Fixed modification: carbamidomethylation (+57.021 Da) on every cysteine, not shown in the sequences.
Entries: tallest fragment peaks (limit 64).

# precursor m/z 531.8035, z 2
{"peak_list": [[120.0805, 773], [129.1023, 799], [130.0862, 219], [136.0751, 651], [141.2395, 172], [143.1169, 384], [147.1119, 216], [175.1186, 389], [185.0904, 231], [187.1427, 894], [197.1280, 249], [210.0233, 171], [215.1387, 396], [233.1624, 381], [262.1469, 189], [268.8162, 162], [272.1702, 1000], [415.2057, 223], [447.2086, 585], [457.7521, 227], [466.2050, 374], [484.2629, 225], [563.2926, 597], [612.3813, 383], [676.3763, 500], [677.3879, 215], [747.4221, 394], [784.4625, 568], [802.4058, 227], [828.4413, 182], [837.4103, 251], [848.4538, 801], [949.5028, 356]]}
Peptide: ITTAIM[+15.9949]QIR (confident)
PTMs: oxidation on M6
Formula: C45H83N13O14S
Calculated mass: 1061.5903 Da
Error: +2.0 ppm
Matched intensity: 41%
Protein: CCR4-NOT transcription complex subunit let-711 (let-711, Q20937)
Order not fixed by the main ion series: M6-I8
Fragment assignments:
175.1186 y1
187.1427 a2
197.1280 b2-H2O
215.1387 b2
563.2926 y4
612.3813 y5-CH4SO
676.3763 y5
747.4221 y6
784.4625 y7-CH4SO
848.4538 y7
949.5028 y8

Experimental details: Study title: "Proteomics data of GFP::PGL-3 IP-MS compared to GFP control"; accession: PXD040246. organism=Caenorhabditis elegans. The sample: material: embryos; treatment: heat stress (26 °C); extract: GFP-Trap immunoprecipitation. Proteins were digested with trypsin. Fragment spectra were generated by HCD and measured on Orbitrap Exploris 480.